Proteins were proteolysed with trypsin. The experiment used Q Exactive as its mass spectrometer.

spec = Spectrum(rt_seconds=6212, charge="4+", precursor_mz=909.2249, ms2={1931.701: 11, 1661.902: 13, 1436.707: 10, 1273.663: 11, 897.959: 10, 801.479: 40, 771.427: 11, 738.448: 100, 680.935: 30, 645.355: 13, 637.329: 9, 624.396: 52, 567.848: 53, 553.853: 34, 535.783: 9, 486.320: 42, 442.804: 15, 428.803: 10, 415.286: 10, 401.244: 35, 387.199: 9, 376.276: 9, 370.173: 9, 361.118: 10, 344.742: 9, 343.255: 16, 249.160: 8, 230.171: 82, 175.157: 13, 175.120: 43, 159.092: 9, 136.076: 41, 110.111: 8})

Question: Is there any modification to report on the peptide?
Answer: Yes - a TMT 6/10/11-plex tag on the N-terminus, a TMT 6/10/11-plex tag on K2 and a TMT 6/10/11-plex tag on K22.

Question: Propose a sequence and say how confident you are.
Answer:
1. (tmt)-TK(tmt)PVSYLLDMNYLSNYWGNDGK(tmt)PDR | 99%

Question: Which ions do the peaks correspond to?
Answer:
mz,ion
175.120,y1
387.199,y3
801.479,y5
401.244,y5²⁺
1273.663,y9
637.329,y9²⁺
1436.707,y10
344.742,b2²⁺
442.804,b4²⁺
486.320,b5²⁺
567.848,b6²⁺
624.396,b7²⁺
680.935,b8²⁺
738.448,b9²⁺
370.173,y3-NH3
535.783,y8-NH3²⁺
361.118,int DMN
415.286,int GK(tmt)
136.076,Y immonium
159.092,W immonium
230.171,whole tag